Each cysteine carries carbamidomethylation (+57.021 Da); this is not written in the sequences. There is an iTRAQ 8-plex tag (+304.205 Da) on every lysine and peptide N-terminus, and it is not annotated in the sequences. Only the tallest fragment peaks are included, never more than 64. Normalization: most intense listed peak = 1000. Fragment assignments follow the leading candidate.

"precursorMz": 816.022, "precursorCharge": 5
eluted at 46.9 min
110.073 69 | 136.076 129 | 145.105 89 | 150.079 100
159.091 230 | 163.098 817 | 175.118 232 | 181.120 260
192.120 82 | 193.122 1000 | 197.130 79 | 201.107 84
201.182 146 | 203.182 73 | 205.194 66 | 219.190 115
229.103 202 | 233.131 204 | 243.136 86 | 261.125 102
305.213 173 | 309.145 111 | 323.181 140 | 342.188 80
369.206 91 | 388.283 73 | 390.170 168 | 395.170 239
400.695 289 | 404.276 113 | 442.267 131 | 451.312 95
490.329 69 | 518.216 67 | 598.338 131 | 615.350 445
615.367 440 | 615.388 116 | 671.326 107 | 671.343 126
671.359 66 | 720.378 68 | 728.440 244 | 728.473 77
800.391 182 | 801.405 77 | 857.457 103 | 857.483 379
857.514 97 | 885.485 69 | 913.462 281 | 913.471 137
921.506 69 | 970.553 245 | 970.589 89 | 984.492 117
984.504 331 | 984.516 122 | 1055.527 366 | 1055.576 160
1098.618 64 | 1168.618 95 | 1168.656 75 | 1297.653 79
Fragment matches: 175.118 [y1] | 615.367 [y5] | 728.440 [y6] | 857.483 [y7] | 970.589 [y8] | 1098.618 [y9] | 442.267 [b1] | 671.343 [b3] | 800.391 [b4] | 400.695 [b4^2+] | 913.471 [b5] | 984.504 [b6] | 1055.527 [b7] | 1168.618 [b8] | 1297.653 [b9] | 598.338 [y5-NH3] | 110.073 [imm. H] | 136.076 [imm. Y] | 159.091 [imm. W] | 305.213 [cleaved tag]
Plausible peptides: {"HNDELAALETWDNGKPYEQSAQIEIPMLVR": "probable, 90%"}
PTMs: only the fixed ones
Formula: C166[13C]14H283N47[15N]2O56S
Theoretical neutral mass: 4075.0934 Da
Bonds covered: 14 of 29
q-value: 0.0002
Order taken from the database: N2-D3, T10-A21, P26-V29

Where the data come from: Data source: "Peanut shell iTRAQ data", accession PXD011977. organism=Arachis hypogaea. Sample details: run type: fraction series; material: shell; extract: high-pH reversed-phase peptide fraction; itraq channels: mixed treatment conditions. The digestion used trypsin. The mass spectrometer was TripleTOF 5600.